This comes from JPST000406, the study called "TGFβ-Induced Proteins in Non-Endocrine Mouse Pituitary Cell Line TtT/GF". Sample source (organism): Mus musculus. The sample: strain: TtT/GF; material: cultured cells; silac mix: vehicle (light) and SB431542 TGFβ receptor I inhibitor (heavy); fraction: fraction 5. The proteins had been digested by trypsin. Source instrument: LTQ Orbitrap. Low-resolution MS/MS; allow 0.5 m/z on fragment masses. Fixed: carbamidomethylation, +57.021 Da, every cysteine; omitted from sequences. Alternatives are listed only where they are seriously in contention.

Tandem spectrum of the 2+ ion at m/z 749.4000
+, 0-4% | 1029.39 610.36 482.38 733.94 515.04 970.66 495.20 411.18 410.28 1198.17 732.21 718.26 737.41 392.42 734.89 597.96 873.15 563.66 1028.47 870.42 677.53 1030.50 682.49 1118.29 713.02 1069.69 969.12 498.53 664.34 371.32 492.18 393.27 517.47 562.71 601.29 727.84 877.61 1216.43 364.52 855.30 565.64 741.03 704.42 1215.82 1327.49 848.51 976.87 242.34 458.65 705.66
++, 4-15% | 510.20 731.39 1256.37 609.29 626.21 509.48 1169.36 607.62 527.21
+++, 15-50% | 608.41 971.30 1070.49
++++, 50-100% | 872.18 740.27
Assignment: QLSVVVPSYNEEK(+6)
Confidence: 0.99
Calculated monoisotopic mass: 1496.7818 Da; Error: +2.4 ppm; Explained intensity: 69%; Bond coverage: 5 of 12; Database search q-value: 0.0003; From protein: Dolichyl-phosphate beta-glucosyltransferase (Alg5, Q9DB25); Position in protein: 66-78; Species: Mus musculus
Ion assignments: 410.28 b4-H2O; 510.20 b5-NH3; 527.21 b5; 608.41 b6-H2O; 626.21 b6; 740.27 prec-H2O²⁺; 872.18 y7; 873.15 y7+i; 971.30 y8; 1070.49 y9; 1169.36 y10; 1256.37 y11